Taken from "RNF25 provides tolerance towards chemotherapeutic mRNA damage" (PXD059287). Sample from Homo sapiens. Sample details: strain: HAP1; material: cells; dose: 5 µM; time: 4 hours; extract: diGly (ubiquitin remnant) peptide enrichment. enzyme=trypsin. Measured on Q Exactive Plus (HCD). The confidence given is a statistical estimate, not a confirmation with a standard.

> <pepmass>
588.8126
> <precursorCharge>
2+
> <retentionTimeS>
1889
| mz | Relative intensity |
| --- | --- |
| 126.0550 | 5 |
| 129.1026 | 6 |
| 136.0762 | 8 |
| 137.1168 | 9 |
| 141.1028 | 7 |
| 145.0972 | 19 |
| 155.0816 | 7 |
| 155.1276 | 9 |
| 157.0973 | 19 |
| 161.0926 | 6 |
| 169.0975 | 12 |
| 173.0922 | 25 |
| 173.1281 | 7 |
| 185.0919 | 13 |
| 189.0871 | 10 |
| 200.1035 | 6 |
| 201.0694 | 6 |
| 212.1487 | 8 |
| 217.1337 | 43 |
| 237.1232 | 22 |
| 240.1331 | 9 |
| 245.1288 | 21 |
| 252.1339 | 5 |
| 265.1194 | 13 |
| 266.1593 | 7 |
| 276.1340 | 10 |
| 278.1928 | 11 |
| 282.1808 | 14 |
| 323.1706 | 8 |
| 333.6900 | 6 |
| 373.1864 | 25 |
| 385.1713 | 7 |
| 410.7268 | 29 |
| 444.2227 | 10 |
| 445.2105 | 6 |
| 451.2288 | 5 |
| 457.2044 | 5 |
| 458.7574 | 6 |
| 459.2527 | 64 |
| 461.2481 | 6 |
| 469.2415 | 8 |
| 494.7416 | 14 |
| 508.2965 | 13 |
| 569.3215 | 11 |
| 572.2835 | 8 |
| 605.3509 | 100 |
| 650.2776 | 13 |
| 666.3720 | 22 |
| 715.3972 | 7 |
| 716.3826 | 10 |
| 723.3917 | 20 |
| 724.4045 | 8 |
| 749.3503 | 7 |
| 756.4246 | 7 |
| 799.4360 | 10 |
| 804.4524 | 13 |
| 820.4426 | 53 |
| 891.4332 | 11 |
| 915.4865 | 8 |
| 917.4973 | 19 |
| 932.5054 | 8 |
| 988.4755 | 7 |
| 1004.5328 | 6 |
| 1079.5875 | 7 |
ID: TASPPGPPPYGK(+8.01) (0.99)
Chemical formula: C48[13C]6H81N11[15N]2O16
Matched intensity: 35%
Bonds covered: 8 of 11
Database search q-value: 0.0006
Source protein: Atrophin-1 (ATN1, P54259)
Species: Homo sapiens
Precursor neutral mass: 1175.611 Da
Assignments: y1 at 155.1276, y2 at 212.1487, y5 at 569.3215, y6 at 666.3720, y6(2+) at 333.6900, y7 at 723.3917, y8 at 820.4426, y8(2+) at 410.7268, y9 at 917.4973, y9(2+) at 459.2527, y10 at 1004.5328, b2 at 173.0922, y1-18 at 137.1168, b2-18 at 155.0816, a2 at 145.0972, internal-PPG at 252.1339, imm Y at 136.0762